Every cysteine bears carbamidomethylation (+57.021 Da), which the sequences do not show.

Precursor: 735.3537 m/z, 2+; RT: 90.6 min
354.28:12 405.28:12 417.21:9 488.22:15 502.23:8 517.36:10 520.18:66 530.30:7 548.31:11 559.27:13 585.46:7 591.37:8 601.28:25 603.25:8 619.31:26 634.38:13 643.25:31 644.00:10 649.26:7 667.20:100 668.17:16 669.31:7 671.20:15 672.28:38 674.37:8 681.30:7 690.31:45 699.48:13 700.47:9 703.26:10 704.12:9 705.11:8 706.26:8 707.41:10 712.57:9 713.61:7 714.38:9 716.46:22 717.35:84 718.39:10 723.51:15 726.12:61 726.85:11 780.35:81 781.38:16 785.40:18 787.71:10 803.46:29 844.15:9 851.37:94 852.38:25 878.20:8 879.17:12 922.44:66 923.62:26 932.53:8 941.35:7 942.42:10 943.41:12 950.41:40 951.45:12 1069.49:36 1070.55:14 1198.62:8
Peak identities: 405.28 (y3), 520.18 (y4), 667.20 (y5), 780.35 (y6), 851.37 (y7), 922.44 (y8), 1069.49 (y9), 1198.62 (y10), 643.25 (y11++), 548.31 (b5), 619.31 (b6), 690.31 (b7), 803.46 (b8), 950.41 (b9), 502.23 (y4-H2O), 649.26 (y5-H2O), 530.30 (b5-H2O), 601.28 (b6-H2O), 672.28 (b7-H2O), 785.40 (b8-H2O), 932.53 (b9-H2O), 726.12 (p-H2O++), 668.17 (y5 13C), 781.38 (y6 13C), 852.38 (y7 13C), 923.62 (y8 13C), 951.45 (b9 13C), 1070.55 (y9 13C)
Proposed sequence: ALSEFAALM(+15.99)N(+0.98)TER
Conf.: almost certain, 98%
Mods: oxidation on M9 and deamidation on N10 | Formula: C62H100N16O23S | Monoisotopic mass: 1468.6868 Da | Share of listed intensity explained: 68% | Bond coverage: 9 of 12 | Neutral mass: 1468.693 Da

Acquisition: The sample derives from Homo sapiens. Sample details: material: carotid atherosclerotic plaque tissue; clinical group: carotid atherosclerosis; method: SDS-PAGE in-gel tryptic digest, label-free LC-MS/MS; fraction: gel band 2. Peptides were generated by digestion with trypsin. Method used for fragmentation: CID. Fragment m/z values are accurate only to about 0.5.